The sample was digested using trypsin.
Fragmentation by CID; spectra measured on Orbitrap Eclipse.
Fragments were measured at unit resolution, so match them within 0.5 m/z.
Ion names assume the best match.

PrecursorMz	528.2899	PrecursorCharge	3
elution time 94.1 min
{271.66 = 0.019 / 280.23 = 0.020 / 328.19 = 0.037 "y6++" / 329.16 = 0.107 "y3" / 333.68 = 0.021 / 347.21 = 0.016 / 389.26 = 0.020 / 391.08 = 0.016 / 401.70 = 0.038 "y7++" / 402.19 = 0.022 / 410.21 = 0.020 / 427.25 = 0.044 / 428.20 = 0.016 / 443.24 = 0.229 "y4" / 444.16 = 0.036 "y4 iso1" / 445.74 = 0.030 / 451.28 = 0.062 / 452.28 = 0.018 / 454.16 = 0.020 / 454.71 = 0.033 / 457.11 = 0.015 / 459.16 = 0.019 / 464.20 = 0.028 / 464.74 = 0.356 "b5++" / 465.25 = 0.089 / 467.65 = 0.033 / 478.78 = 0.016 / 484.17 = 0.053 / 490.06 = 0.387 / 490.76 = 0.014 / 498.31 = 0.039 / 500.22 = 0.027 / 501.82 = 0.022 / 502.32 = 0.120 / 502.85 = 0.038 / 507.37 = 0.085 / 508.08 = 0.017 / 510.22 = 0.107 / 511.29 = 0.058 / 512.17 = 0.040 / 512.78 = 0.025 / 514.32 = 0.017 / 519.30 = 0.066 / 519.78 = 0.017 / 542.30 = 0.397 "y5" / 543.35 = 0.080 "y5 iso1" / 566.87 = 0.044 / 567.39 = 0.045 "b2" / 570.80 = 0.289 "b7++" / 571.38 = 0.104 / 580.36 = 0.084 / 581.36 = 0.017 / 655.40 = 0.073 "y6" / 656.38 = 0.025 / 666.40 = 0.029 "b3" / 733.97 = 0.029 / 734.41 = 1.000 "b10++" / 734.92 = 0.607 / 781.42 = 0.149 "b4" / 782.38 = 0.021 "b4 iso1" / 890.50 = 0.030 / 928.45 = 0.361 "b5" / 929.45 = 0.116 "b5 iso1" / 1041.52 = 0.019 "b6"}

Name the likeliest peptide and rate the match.
[+304.2071]-DFVDFIVNGRP
Confidence in the match: 99%

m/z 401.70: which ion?
m/z 401.70, ion y7++, the last 7 residues (FIVNGRP), charge 2+.